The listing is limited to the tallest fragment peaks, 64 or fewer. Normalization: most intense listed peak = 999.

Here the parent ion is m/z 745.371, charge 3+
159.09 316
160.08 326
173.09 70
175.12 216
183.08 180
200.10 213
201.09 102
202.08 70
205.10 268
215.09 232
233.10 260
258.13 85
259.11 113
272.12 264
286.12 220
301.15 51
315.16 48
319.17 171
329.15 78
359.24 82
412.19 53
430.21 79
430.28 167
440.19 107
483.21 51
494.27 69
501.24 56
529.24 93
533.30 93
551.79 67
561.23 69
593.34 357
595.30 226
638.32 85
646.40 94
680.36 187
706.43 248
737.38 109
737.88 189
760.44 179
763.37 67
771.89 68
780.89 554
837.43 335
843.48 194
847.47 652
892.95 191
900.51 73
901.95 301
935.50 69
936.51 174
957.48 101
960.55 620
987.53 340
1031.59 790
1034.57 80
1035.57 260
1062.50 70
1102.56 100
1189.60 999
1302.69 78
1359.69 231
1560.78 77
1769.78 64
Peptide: MTAQELSNGISDSGHLYAALR
How sure: 99%
PTMs: none
Elemental formula: C94H152N28O33S
Intensity explained: 57%
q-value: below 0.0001
Protein: Presequence protease, mitochondrial (Pitrm1, Q8K411)
Neutral mass: 2233.091 Da
Annotation: internal-TA = 173.09, y1 = 175.12, internal-AQ = 200.10, internal-SN = 202.08, a2 = 205.10, b2-H2O = 215.09, b2 = 233.10, internal-SNG = 259.11, b3-H2O = 286.12, internal-TAQ = 301.15, y3 = 359.24, y4 = 430.28, y9++ = 494.27, y10++ = 551.79, b5 = 561.23, y5 = 593.34, y11++ = 595.30, y13++ = 680.36, y6 = 706.43, y14++ = 737.38, y14++ 13C = 737.88, y15-H2O++ = 771.89, y15++ = 780.89, y16++ = 837.43, y7 = 843.48, y17-H2O++ = 892.95, y8 = 900.51, y17++ = 901.95, y18-NH3++ = 957.48, y9 = 987.53, y10 = 1102.56, y11 = 1189.60, y12 = 1302.69, y13 = 1359.69, y15 = 1560.78
Probably mixed in: EAAWAISNLTISGR, charge 2, m/z 744.90; its peaks: b2 = 201.09, b3 = 272.12, y3 = 319.17, b5 = 529.24, y5 = 533.30, y7 = 760.44, y8 = 847.47, y9 = 960.55, y10 = 1031.59

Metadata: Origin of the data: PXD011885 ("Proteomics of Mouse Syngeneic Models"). Source species: Mus musculus. The sample: strain: F9; tumor type: teratocarcinoma; extract: membrane-enriched fraction. The proteins underwent trypsin digestion. For these measurements the instrument was Q Exactive and fragmentation was done by HCD.